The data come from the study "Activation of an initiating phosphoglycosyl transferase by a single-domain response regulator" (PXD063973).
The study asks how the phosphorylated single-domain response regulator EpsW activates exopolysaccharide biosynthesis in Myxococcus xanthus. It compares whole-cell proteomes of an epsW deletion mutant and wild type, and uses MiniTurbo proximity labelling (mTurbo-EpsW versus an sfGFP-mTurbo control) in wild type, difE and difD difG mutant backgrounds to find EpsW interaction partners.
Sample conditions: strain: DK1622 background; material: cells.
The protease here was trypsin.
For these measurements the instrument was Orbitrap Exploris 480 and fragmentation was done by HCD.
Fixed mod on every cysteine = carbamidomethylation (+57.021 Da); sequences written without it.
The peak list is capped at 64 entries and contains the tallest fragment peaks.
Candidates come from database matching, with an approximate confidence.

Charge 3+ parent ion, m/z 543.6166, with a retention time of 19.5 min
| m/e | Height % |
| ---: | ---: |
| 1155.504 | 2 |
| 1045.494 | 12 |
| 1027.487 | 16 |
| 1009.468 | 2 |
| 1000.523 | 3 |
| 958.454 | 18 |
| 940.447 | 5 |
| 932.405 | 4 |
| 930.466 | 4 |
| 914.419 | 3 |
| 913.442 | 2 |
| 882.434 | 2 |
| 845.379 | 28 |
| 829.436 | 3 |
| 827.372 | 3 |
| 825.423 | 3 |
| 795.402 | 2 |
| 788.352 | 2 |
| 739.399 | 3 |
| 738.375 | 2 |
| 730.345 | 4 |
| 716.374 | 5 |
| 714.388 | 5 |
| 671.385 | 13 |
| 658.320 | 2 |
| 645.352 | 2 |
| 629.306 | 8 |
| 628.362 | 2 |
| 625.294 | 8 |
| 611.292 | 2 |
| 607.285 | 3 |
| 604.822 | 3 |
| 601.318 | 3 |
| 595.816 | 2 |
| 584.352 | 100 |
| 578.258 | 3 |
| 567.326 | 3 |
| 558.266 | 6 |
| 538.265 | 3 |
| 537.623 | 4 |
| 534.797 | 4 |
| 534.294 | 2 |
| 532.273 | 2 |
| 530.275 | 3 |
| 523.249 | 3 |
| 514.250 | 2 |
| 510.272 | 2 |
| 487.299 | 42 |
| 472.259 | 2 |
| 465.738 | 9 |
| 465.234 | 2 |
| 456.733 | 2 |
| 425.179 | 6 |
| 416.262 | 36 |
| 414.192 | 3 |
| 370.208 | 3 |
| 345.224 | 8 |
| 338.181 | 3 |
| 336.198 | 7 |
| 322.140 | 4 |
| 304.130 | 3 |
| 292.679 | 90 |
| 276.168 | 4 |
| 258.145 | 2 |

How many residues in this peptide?
16 amino acid residues.

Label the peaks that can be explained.
- 292.679: y6++
- 304.130: b3-H2O
- 322.140: b3
- 336.198: y7++
- 338.181: int(TVH)
- 345.224: y3
- 414.192: b8-H2O++
- 416.262: y4
- 425.179: int(HATD)
- 487.299: y5
- 514.250: b10-H2O++
- 523.249: b10++
- 530.275: a5
- 558.266: b5
- 567.326: y6-NH3
- 584.352: y6
- 595.816: y12-H2O++
- 604.822: y12++
- 611.292: b6-H2O
- 629.306: b6
- 645.352: y13-H2O++
- 671.385: y7
- 730.345: b7
- 827.372: b8-H2O
- 845.379: b8
- 930.466: a9
- 940.447: b9-H2O
- 958.454: b9
- 1027.487: b10-H2O
- 1045.494: b10

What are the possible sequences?
1. GYTVHATDLSPAAVAR (confidence 99%)